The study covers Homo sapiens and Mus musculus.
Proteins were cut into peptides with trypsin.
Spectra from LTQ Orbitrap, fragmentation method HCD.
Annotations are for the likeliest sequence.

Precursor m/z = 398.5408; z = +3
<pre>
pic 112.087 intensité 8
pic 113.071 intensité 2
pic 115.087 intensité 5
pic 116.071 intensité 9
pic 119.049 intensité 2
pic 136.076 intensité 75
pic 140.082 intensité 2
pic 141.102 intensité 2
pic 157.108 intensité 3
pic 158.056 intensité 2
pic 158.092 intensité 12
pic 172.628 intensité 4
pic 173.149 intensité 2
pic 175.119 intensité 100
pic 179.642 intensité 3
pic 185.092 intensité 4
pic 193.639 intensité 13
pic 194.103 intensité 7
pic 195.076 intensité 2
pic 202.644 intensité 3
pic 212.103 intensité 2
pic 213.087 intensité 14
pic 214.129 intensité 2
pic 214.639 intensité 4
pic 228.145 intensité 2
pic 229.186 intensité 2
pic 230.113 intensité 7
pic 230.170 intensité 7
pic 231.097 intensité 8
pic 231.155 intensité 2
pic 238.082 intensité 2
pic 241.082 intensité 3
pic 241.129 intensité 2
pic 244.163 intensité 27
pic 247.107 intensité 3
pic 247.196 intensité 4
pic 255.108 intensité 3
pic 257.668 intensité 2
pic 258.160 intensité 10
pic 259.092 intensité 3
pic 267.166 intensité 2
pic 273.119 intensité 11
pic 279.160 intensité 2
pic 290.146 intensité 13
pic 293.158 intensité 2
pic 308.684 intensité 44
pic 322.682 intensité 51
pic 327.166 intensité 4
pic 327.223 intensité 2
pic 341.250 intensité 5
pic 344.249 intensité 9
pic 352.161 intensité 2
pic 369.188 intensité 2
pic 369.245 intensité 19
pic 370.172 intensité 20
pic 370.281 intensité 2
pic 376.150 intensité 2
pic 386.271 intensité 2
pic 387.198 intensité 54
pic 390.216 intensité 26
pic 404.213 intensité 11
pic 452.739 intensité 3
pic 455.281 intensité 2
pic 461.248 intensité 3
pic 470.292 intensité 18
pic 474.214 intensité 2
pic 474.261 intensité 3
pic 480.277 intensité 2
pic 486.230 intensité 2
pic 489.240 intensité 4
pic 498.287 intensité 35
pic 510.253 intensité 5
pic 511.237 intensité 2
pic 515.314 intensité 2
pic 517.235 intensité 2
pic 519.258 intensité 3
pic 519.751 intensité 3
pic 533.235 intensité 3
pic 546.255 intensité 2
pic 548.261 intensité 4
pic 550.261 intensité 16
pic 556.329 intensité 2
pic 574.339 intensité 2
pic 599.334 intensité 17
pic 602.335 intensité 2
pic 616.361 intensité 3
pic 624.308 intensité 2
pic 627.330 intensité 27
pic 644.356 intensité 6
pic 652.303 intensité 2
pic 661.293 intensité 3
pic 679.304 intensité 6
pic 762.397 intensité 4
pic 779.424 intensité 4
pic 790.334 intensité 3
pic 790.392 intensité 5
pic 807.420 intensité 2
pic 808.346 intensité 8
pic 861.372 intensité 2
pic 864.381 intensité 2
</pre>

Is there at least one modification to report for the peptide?
Yes. The peptide carries the following: a TMT 6/10/11-plex tag on the N-terminus.

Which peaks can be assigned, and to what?
175.119 is y1; 290.146 is y2; 387.198 is y3; 194.103 is y3^2+; 550.261 is y4; 679.304 is y5; 808.346 is y6; 386.271 is b1; 193.639 is b1^2+; 515.314 is b2; 258.160 is b2^2+; 644.356 is b3; 322.682 is b3^2+; 807.420 is b4; 404.213 is b4^2+; 452.739 is b5^2+; 510.253 is b6^2+; 157.108 is y1-H2O; 158.092 is y1-NH3; 273.119 is y2-NH3; 369.188 is y3-H2O; 370.172 is y3-NH3; 533.235 is y4-NH3; 661.293 is y5-H2O; 790.334 is y6-H2O; 498.287 is b2-NH3; 627.330 is b3-NH3; 790.392 is b4-NH3; 616.361 is a3; 779.424 is a4; 185.092 is internal PD-CO; 213.087 is internal PD; 231.097 is internal EE-CO; 241.082 is internal EE-H2O; 259.092 is internal EE; 376.150 is internal YPD; 112.087 is imm. R-NH3; 136.076 is imm. Y; 230.170 is whole tag

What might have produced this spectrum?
{"(tmt)-REEYPDR": "99%"}

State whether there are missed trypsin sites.
Total missed: 1 (after R1).

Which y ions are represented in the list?
y1, y2, y3, y4, y5 and y6.

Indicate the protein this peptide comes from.
Tubulin beta-3 chain (TUBB3, Q13509, Homo sapiens), residues 156 to 162; the same sequence is also encoded elsewhere (other genes: 10).